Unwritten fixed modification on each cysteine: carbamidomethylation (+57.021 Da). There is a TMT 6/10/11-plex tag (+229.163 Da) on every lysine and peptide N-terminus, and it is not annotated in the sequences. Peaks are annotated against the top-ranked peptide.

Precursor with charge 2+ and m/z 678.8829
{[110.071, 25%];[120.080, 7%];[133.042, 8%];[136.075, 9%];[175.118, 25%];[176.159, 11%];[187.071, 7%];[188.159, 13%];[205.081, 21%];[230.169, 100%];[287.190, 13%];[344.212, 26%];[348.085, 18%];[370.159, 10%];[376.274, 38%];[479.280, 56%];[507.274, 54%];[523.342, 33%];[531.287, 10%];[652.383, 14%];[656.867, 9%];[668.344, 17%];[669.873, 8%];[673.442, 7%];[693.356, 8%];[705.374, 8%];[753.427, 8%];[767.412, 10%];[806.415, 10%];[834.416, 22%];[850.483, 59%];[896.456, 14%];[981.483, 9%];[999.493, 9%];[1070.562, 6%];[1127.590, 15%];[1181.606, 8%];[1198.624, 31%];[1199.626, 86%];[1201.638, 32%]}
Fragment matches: y1 (376.274) | y2 (523.342) | y3 (652.383) | y4 (753.427) | y5 (850.483) | y7 (1070.562) | b1 (287.190) | b2 (344.212) | b3 (507.274) | b5 (705.374) | b6 (834.416) | b7 (981.483) | a3 (479.280) | a6 (806.415) | precursor-H2O 2+ (669.873) | imm F (120.080) | imm Y (136.075) | cleaved tag (230.169)
Leading candidate: GGYPTEFK [0.99]
PTMs: only the fixed ones; Chemical formula: C58[13C]8H99N11[15N]2O17; Precursor error: +1.6 ppm; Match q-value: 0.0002; Protein: Neuroglian (NEMVEDRAFT_v1g240518, A7RT95); Protein's organism: Nematostella vectensis; Stretches of unproven order: none

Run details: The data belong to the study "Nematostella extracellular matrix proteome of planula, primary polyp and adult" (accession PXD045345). Source species: Nematostella vectensis. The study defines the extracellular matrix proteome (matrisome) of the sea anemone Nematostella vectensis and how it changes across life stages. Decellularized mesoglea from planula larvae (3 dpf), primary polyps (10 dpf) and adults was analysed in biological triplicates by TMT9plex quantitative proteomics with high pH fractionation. Sample conditions: material: decellularized mesoglea (extracellular matrix). The peptides result from digestion with trypsin. Instrument for these spectra: Q Exactive.